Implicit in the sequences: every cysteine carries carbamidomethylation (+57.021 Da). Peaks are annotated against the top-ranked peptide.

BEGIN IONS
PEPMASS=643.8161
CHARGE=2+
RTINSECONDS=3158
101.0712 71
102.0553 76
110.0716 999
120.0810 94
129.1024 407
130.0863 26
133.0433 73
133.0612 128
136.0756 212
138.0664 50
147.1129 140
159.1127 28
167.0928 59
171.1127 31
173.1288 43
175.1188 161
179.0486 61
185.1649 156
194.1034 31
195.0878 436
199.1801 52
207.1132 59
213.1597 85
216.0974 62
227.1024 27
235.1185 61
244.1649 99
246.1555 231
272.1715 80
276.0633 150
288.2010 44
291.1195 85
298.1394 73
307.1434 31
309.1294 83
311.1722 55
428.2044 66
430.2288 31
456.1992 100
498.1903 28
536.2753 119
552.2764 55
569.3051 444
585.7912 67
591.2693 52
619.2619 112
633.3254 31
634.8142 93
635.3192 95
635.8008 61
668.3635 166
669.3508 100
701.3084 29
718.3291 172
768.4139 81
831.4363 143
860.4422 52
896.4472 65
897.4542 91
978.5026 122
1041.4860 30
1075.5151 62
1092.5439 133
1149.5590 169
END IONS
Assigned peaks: 175.1188 = y1 +R; 246.1555 = y2 +A; 569.3051 = y5 +PPE; 668.3635 = y6 +V; 831.4363 = y7 +Y; 978.5026 = y8 +F; 1092.5439 = y9 +N; 1149.5590 = y10 +G; 195.0878 = b2 +HG; 309.1294 = b3 +N; 456.1992 = b4 +F; 619.2619 = b5 +Y; 718.3291 = b6 +V; 1041.4860 = b9 +PPE; 552.2764 = y5-NH3; 1075.5151 = y9-NH3; 291.1195 = b3-H2O; 701.3084 = b6-NH3; 167.0928 = a2; 428.2044 = a4; 591.2693 = a5; 634.8142 = precursor-H2O++; 227.1024 = internal PE; 298.1394 = internal PEA; 102.0553 = immonium E; 110.0716 = immonium H; 120.0810 = immonium F; 136.0756 = immonium Y; 635.3192 = precursor-H2O++ 13C
Possible identities:
1) HGNFYVPPEAR	firm
Modifications: none; Formula: C59H83N17O16; Monoisotopic mass: 1285.6204 Da; Intensity explained: 62%; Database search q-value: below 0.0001; From protein: Large ribosomal subunit protein uL30 (NEMVEDRAFT_v1g245394, A7SHY5); Location: 75-85; Residues the ladder does not order: P7-E9

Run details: Source species: Nematostella vectensis. enzyme=trypsin. Instrument and fragmentation method: Q Exactive, HCD.